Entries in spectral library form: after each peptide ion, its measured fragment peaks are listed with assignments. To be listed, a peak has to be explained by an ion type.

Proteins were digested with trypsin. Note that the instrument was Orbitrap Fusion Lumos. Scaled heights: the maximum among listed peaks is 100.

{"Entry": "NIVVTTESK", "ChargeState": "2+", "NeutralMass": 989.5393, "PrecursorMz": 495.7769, "peaks": {"129.102": [10, "y(1)-H2O"], "130.086": [4, "y(1)-NH3"], "147.113": [9, "y(1)"], "171.149": [4, "int(VV-CO)"], "183.113": [15, "int(VT-H2O)"], "199.144": [4, "int(VV)"], "200.140": [100, "a(2)"], "201.124": [3, "int(VT)"], "217.082": [5, "int(ES)"], "228.134": [29, "b(2)"], "234.145": [15, "y(2)"], "300.193": [2, "int(VVT)"], "327.204": [10, "b(3)"], "345.177": [7, "y(3)-H2O"], "363.188": [7, "y(3)"], "431.214": [3, "int(VTTE)"], "464.235": [17, "y(4)"], "547.274": [4, "y(5)-H2O"], "565.284": [38, "y(5)"], "646.340": [5, "y(6)-H2O"], "664.352": [50, "y(6)"], "745.409": [7, "y(7)-H2O"], "763.420": [96, "y(7)"]}}
Posterior probability: 99%

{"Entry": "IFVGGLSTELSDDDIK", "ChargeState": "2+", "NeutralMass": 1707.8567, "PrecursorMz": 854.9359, "peaks": {"147.112": [11, "y(1)"], "201.124": [5, "int(LS)"], "214.119": [11, "int(VGG)"], "219.149": [14, "int(FV-CO)"], "228.134": [9, "int(GGL)"], "231.097": [4, "int(TE)"], "233.165": [100, "a(2)"], "247.144": [6, "int(FV)"], "260.197": [21, "y(2)"], "261.160": [76, "b(2)"], "300.119": [7, "int(STE-H2O)"], "315.168": [4, "int(GGLS)"], "318.130": [8, "int(STE)"], "327.203": [5, "int(VGGL)"], "346.089": [6, "int(DDD)"], "361.187": [6, "int(FVGG)"], "431.211": [7, "int(LSTE)"], "433.121": [22, "int(SDDD)"], "446.276": [10, "a(5)"], "474.272": [5, "b(5)"], "490.251": [19, "y(4)"], "509.237": [6, "y(9)-H2O^2"], "605.279": [19, "y(5)"], "674.300": [4, "y(6)-H2O"], "692.310": [47, "y(6)"], "787.381": [4, "y(7)-H2O"], "805.395": [39, "y(7)"], "916.425": [8, "y(8)-H2O"], "934.436": [21, "y(8)"], "1035.486": [33, "y(9)"], "1104.511": [8, "y(10)-H2O"], "1122.515": [66, "y(10)"], "1235.605": [12, "y(11)"], "1292.623": [17, "y(12)"], "1331.629": [7, "y(13)-H2O"], "1349.644": [66, "y(13)"], "1448.718": [29, "y(14)"]}}
Posterior probability: 99%

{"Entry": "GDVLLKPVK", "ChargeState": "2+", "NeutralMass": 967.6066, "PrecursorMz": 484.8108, "peaks": {"129.102": [33, "y(1)-H2O"], "130.086": [13, "y(1)-NH3"], "145.060": [6, "a(2)"], "147.112": [29, "y(1)"], "169.133": [8, "int(PV-CO)"], "173.055": [11, "b(2)"], "185.164": [10, "int(VL-CO)"], "197.128": [10, "int(PV)"], "199.180": [3, "int(LL-CO)"], "213.159": [7, "int(VL)"], "227.175": [3, "int(LL)"], "242.186": [7, "int(LK)"], "244.129": [10, "a(3)"], "246.181": [6, "y(2)"], "272.124": [45, "b(3)"], "325.223": [13, "y(3)-H2O"], "343.233": [100, "y(3)"], "353.218": [5, "b(7)-H2O^2"], "357.212": [6, "a(4)"], "385.209": [14, "b(4)"], "453.319": [4, "y(4)-H2O"], "470.295": [3, "a(5)"], "471.329": [35, "y(4)"], "498.293": [5, "b(5)"], "584.413": [59, "y(5)"], "697.497": [86, "y(6)"], "796.564": [37, "y(7)"], "822.503": [3, "b(8)"], "911.596": [8, "y(8)"], "968.610": [17, "prec"]}}
Posterior probability: 99%